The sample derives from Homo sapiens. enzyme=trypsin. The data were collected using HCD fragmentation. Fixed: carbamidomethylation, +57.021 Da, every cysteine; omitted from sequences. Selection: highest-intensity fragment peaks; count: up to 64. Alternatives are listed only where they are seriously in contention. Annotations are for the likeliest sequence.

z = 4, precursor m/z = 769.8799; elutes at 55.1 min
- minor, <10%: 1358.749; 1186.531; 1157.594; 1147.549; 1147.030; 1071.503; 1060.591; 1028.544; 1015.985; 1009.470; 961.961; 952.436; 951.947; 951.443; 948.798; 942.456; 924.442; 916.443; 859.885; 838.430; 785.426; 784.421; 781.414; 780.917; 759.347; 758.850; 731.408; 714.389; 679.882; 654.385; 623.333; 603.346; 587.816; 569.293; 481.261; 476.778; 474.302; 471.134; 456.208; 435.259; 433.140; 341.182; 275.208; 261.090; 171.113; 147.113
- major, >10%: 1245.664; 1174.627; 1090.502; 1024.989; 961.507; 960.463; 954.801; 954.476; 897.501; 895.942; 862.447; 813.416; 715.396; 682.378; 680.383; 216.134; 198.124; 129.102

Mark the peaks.
129.102 y1-18
216.134 b2
961.507 y8
862.447 y7
682.378 int PDKDLL
1024.989 y18^2+
960.463 y17^2+
1174.627 y10
895.942 y16^2+
715.396 y13^2+
1245.664 y11
1090.502 y19^2+
680.383 y12^2+ iso1
198.124 b2-18
897.501 b8
569.293 int PDKDL
623.333 y11^2+
838.430 y15^2+
731.408 y6
679.882 y12^2+
1060.591 y9
859.885 b15^2+
474.302 y4
603.346 y5
781.414 y14^2+ iso1
456.208 int PDKD
780.917 y14^2+
341.182 int KPD
1358.749 y12
951.947 b17^2+
1028.544 b9
759.347 b13^2+ iso1
758.850 b13^2+
261.090 int ME
587.816 y10^2+
275.208 y2
481.261 y8^2+
433.140 int DDMA
1157.594 b10
147.113 y1
784.421 b7
1015.985 y18-18^2+

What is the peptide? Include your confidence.
- SKPDKDLLMEEDDMALANVVMQEAQKK, confident, 99%

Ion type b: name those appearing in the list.
b2, b7, b8, b9, b10, b13, b15 and b17.